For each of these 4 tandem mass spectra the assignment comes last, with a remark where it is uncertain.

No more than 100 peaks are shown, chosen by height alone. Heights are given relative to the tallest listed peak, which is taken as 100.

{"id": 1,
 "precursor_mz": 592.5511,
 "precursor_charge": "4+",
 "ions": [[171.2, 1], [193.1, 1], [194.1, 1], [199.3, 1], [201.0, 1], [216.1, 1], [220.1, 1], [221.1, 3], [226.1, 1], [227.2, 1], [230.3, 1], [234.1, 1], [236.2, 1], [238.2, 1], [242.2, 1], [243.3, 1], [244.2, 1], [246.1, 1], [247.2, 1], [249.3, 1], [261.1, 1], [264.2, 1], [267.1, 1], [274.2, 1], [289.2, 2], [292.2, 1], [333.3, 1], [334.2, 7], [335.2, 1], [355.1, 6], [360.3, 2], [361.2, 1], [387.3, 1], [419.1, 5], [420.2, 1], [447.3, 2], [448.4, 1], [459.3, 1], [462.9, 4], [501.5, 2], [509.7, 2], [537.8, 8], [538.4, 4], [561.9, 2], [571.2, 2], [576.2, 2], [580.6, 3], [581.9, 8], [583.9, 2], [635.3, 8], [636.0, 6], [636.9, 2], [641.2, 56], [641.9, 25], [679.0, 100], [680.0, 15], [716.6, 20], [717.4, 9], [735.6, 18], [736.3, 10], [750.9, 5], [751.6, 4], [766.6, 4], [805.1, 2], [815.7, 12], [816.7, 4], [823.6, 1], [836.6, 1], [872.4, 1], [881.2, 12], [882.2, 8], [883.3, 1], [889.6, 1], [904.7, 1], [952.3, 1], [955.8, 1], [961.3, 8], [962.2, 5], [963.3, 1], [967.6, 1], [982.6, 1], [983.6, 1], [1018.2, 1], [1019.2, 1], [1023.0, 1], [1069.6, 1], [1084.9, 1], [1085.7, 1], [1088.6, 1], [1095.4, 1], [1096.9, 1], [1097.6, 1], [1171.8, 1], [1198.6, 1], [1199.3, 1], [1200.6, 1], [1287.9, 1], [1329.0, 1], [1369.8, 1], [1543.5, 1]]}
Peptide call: YGIIC[+57.0215]MEDLIH[+57.0215]EIYTVGKR [uncertain, 40%]; or YGIIC[+57.0215]MEDLIHE[+57.0215]IYTVGKR [outside chance, 30%]; or anything else [outside chance, 30%]
Interpreted peaks (top candidate):
221.1,b2+
334.2,b3+
462.9,y11+++
571.2,y9-H2O++
580.6,y9++
581.9,y14-H2O+++
641.2,y15+++
679.0,y16+++
716.6,y17+++
735.6,y18+++
750.9,y12++
766.6,b12++
815.7,y13++
881.2,y14++
961.3,y15++

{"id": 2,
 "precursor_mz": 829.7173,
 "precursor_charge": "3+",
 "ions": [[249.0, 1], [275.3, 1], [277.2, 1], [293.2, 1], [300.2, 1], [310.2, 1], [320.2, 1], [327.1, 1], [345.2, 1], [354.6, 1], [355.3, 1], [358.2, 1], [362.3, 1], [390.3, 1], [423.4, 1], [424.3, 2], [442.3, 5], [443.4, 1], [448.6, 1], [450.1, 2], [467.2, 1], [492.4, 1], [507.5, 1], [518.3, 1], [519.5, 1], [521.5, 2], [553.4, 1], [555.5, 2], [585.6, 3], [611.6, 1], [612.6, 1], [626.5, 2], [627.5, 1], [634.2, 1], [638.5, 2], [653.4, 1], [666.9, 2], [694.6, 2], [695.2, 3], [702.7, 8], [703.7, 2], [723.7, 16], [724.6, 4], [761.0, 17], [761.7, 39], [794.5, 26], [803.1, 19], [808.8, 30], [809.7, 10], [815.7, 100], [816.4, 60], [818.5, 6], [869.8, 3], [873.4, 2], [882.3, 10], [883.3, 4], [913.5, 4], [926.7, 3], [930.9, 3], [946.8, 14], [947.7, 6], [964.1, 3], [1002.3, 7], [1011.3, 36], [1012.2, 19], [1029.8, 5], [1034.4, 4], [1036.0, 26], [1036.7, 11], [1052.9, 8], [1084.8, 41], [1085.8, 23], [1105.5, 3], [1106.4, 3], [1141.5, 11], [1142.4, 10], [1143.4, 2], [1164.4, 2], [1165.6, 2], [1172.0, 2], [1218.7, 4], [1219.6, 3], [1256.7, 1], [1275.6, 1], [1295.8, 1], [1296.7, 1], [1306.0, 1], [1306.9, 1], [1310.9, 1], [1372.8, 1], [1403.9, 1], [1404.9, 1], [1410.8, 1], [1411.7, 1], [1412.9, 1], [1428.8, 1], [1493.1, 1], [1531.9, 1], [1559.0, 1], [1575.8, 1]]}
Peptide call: [+43.0058]-YLM[+15.9949]EEDEDAYKKQFSQYIK [probable, 85%]; or anything else [outside chance, 15%]
Elemental formula: C111H163N25O38S
Precursor mass error: -0.4 ppm
Bonds covered: 9 of 18
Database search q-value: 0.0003
Interpreted peaks:
521.5,y8++
585.6,y9++
702.7,y11++
723.7,b11++ or y17+++
761.0,y18+++
815.7,y13-H2O++
882.3,y14++
913.5,y7+
946.8,y15++
1011.3,y16++
1084.8,y17++
1105.5,b17-H2O++
1141.5,y18++

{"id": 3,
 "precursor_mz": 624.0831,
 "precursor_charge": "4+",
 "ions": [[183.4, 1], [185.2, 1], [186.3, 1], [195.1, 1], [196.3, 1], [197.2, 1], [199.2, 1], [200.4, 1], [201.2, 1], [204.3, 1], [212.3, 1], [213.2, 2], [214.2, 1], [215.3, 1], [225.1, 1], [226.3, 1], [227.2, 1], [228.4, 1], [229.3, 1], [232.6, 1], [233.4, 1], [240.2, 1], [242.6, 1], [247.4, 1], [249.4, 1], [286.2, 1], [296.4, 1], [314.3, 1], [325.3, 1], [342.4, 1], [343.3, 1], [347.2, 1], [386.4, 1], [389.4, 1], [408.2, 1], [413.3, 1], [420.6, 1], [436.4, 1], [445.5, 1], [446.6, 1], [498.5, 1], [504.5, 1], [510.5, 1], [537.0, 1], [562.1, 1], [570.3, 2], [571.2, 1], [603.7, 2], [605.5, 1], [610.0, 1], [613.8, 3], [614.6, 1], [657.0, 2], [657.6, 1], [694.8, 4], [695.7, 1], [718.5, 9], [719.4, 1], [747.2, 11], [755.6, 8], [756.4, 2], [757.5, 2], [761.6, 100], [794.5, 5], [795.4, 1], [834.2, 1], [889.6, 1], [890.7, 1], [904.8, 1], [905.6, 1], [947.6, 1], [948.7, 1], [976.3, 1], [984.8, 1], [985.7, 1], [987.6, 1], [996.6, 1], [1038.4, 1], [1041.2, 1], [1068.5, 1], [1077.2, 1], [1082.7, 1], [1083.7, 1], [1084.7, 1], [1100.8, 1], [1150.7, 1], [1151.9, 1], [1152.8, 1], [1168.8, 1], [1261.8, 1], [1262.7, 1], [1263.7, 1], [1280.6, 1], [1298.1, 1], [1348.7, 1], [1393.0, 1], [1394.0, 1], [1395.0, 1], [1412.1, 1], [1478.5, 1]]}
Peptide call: LVEALC[+57.0215]AEHQINLIK[+43.0058]VDDNKK [outside chance, 20%]; or LVEALC[+57.0215]AEHQINLIKVDDNK[+43.0058]K [outside chance, 10%]; or anything else [favoured, 70%]
Interpreted peaks (top candidate):
657.0,y16+++
694.8,y17+++
718.5,y6+
719.4,y6+ isotope

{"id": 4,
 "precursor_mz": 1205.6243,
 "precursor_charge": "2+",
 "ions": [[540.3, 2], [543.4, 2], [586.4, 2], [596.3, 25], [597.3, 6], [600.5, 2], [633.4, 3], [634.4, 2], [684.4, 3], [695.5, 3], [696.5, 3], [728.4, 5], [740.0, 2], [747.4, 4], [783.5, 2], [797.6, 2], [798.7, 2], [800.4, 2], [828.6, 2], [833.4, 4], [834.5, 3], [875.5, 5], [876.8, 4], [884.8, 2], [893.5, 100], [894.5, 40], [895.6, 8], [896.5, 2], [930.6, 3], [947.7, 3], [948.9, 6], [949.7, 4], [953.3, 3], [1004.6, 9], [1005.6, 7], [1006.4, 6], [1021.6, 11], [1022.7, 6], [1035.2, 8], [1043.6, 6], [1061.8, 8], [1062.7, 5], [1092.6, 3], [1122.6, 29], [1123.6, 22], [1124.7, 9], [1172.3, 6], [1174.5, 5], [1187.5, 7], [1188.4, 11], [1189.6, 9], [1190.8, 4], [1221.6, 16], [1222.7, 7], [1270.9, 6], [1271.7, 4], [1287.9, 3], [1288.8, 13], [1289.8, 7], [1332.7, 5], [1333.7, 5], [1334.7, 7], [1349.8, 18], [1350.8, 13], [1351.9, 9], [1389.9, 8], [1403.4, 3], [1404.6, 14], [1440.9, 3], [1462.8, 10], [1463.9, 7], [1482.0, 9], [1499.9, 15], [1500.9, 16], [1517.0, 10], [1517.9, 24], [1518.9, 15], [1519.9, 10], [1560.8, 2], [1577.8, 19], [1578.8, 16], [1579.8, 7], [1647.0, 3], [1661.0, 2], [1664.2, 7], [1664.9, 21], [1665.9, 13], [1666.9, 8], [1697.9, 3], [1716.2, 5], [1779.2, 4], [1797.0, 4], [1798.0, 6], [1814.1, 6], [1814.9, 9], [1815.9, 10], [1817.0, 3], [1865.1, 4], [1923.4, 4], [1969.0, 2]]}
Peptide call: LLDFGSLSN[+0.9840]LQVTQPTVGMNFK [probable, 85%]; or LLDFGSLSNLQ[+0.9840]VTQPTVGMNFK [outside chance, 10%]
Elemental formula: C108H172N26O34S
Precursor mass error: +3.8 ppm
Bonds covered: 14 of 21
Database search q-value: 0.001
Interpreted peaks (top candidate):
596.3,y5+
597.3,y5+ isotope
633.4,b6+
695.5,y6+
728.4,b7-H2O+
833.4,b8+
834.5,b8+ isotope
875.5,y8-H2O+
893.5,y8+
894.5,y8+ isotope
930.6,b9-H2O+
1004.6,y9-NH3+
1005.6,y9-NH3+ isotope
1021.6,y9+
1022.7,y9+ isotope
1035.2,y19++
1043.6,b10-H2O+
1092.6,y20++
1122.6,y10+
1123.6,y10+ isotope
1221.6,y11+
1222.7,y11+ isotope
1288.8,b12+
1289.8,b12+ isotope
1332.7,y12-NH3+
1349.8,y12+
1350.8,y12+ isotope
1389.9,b13+
1462.8,y13+
1463.9,y13+ isotope
1499.9,b14-H2O+
1500.9,b14-NH3+
1517.9,b14+
1518.9,b14+ isotope
1560.8,y14-NH3+
1577.8,y14+
1578.8,y14+ isotope
1664.9,y15+
1665.9,y15+ isotope
1697.9,b16-H2O+
1797.0,b17-H2O+
1798.0,b17-NH3+
1814.9,b17+
1815.9,b17+ isotope
1865.1,y17+

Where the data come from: Species listed for the study: Homo sapiens and Mus musculus. Digestion enzyme: trypsin. Fragment tolerance: 0.5 m/z.